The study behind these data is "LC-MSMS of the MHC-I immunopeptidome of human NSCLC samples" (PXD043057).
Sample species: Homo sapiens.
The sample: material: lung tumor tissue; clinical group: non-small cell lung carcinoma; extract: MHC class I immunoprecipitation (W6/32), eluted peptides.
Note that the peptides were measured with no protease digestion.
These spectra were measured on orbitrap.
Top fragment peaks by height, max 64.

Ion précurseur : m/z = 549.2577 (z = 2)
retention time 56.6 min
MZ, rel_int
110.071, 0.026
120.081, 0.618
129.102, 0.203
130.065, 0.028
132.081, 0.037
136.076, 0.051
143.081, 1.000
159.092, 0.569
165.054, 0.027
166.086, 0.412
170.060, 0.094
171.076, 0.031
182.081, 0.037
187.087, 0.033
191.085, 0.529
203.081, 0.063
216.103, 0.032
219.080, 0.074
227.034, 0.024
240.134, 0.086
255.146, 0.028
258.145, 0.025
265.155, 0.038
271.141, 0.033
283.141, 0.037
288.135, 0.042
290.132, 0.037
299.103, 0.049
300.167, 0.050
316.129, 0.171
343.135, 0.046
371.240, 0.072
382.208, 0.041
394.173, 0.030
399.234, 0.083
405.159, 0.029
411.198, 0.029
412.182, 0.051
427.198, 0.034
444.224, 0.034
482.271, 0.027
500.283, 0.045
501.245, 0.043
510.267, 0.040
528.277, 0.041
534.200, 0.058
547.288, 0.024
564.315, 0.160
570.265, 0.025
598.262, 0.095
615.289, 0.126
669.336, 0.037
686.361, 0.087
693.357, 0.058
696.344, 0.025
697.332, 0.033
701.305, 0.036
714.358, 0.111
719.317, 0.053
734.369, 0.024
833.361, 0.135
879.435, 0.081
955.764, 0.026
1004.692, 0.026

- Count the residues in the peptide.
  9 residues.

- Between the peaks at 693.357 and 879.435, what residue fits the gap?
  Here the gap is 186.078, a match for tryptophan (W) with its residue mass of 186.079.

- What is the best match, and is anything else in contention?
  SMWEKGNVF [near certain]

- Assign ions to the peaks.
  120.081: immonium F
159.092: immonium W
166.086: y1
191.085: a2
219.080: b2
240.134: int EK-18
258.145: int EK
265.155: y2
271.141: int GNV
288.135: int WE-28
300.167: int KGN
316.129: int WE
399.234: int KGNV
405.159: b3
444.224: int WEK
501.245: int WEKG
534.200: b4
547.288: y5-17
564.315: y5
693.357: y6
701.305: b6-18
719.317: b6
833.361: b7
879.435: y7

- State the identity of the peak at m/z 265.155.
  It is y2 at m/z 265.155: the last 2 residues (VF), charge 1+.